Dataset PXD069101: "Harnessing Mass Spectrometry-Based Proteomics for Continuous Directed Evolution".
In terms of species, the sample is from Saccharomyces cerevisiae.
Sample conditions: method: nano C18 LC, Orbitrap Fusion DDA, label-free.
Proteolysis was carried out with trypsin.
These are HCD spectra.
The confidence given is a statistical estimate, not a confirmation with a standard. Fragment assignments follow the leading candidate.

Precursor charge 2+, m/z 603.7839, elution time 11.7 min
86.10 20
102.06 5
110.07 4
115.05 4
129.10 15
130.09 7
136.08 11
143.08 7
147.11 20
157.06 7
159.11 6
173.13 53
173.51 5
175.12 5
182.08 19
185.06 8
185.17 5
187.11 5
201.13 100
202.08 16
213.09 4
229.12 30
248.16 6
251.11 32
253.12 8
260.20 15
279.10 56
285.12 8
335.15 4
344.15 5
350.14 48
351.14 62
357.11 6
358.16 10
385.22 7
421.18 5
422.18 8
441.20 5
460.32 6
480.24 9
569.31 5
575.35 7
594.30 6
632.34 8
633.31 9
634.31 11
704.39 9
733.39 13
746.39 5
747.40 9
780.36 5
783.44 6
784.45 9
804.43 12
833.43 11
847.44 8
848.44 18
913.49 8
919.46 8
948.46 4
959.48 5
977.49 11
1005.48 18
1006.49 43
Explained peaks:
147.11  y1
260.20  y2
460.32  y4
575.35  y5
704.39  y6
833.43  y7
948.46  y8
1005.48  y9
202.08  b2
129.10  y1-H2O
130.09  y1-NH3
185.06  b2-NH3
357.11  b4-NH3
86.10  L/I immonium
102.06  E immonium
Proposed peptide: SNGDEEDSILK
Certainty: confident, 99%
PTMs: none
Precursor error: +10.0 ppm
Matched intensity: 18%
Cleavages seen: 8 of 10
From protein: Transcriptional modulator WTM1 (WTM1, Q12363)
Location: 193-203
Measured neutral mass: 1205.553 Da
Cleavage: one end was not made by the enzyme
Order taken from the database: S1-N2, S8-I9